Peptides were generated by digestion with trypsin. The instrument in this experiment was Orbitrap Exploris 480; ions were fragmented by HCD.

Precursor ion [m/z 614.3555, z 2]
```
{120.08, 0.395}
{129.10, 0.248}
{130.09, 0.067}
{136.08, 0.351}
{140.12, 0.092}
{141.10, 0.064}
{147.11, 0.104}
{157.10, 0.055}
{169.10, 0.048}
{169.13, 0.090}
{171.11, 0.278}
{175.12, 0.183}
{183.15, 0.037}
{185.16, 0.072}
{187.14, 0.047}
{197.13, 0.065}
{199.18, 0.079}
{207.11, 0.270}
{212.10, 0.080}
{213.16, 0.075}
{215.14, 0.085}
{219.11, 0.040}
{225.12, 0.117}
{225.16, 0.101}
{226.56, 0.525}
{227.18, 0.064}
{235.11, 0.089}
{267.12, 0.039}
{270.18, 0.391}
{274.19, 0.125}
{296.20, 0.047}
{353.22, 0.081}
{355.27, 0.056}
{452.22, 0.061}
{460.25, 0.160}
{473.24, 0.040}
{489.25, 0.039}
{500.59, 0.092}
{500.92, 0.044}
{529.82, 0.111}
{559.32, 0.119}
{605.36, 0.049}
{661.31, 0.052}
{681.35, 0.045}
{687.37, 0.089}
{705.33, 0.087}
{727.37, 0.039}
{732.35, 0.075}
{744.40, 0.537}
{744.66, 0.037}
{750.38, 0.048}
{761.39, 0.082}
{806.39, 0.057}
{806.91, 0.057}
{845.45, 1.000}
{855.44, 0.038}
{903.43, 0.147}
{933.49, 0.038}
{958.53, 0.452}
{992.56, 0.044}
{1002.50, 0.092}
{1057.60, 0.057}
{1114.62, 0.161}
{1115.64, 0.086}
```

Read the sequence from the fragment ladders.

The 2+ precursor ion, m/z 614.3555, has neutral mass 1226.696 Da.

The y-ion series, read from the C-terminus, with a start of 19.018 (water plus a proton):
y1 175.12: +156.10 = R
y2 274.19: +99.07 = V
y(n) 460.25: +186.06 = possibly W, or A + D, or E + G (order not shown)
y(n) 559.32: +99.07 = V
y(n) 687.37: +128.05 = Q
y(n) 744.40: +57.03 = G
y(n) 845.45: +101.05 = T
y(n) 958.53: +113.08 = L/I
y(n) 1057.60: +99.07 = V
y(n) 1114.62: +57.02 = G
Delta mass, final y ion to intact peptide (MH+): 113.08 = L/I

Take a proton (1.007) as the start and read the b series from the N-terminus:
b2 171.11: +170.10 = possibly A + V, or G + L/I (order not shown)
b3 270.18: +99.07 = V

Sequence with mass gaps: LGVLTGQV<gap 186.06>VR. L stands for leucine or isoleucine, which have the same mass.

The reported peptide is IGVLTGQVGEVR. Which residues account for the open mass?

The gap of 186.06 is GE, calculated 186.064.
Total: 1226.698 Da calculated, 1226.696 Da from the precursor.

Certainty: secure, 99%
Ions assigned: 175.12 y1+, 274.19 y2+, 460.25 y4+, 559.32 y5+, 687.37 y6+, 744.40 y7+, 845.45 y8+, 958.53 y9+, 1057.60 y10+, 1114.62 y11+, 171.11 b2+, 270.18 b3+, 727.37 y7-NH3+, 129.10 int(GV-CO), 157.10 int(GV), 185.16 int(VL-CO), 187.14 int(LT-CO), 197.13 int(LT-H2O), 213.16 int(VL), 215.14 int(LT)